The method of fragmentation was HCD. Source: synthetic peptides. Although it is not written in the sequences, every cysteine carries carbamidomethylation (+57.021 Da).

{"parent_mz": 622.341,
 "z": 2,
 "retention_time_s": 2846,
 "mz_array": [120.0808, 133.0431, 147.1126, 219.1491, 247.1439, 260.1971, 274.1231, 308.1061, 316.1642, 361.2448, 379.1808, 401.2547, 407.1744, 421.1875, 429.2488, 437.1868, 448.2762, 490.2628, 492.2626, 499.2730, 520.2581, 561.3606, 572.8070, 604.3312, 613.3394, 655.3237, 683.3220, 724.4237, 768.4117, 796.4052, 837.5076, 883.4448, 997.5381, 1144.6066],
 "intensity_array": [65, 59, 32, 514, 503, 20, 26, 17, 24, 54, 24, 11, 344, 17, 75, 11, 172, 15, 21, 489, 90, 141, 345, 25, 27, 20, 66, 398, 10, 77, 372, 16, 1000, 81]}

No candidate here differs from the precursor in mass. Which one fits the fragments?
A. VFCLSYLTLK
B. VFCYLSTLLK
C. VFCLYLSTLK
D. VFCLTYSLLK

Best fit: C
Counting the matched b and y ions gives 13 for A, 11 for B, 17 for C and 11 for D.

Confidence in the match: near certain, 99%
Fragment matches: 997.54 (y8), 219.15 (a2), 247.14 (b2), 499.27 (y8^2), 724.42 (y6), 837.51 (y7), 572.81 (y9^2), 407.17 (b3), 448.28 (y4), 561.36 (y5), 520.26 (b4), 1144.61 (y9), 796.41 (b6), 683.32 (b5), 120.08 (immonium F), 133.04 (immonium C(cam)), 361.24 (y3), 147.11 (y1), 613.34 (prec-18^2), 274.12 (internal CL), 379.18 (a3), 492.26 (a4), 260.20 (y2), 655.32 (a5), 308.11 (internal FC), 421.19 (internal FCL), 883.44 (b7), 490.26 (y8-18^2), 437.19 (internal CLY), 768.41 (a6)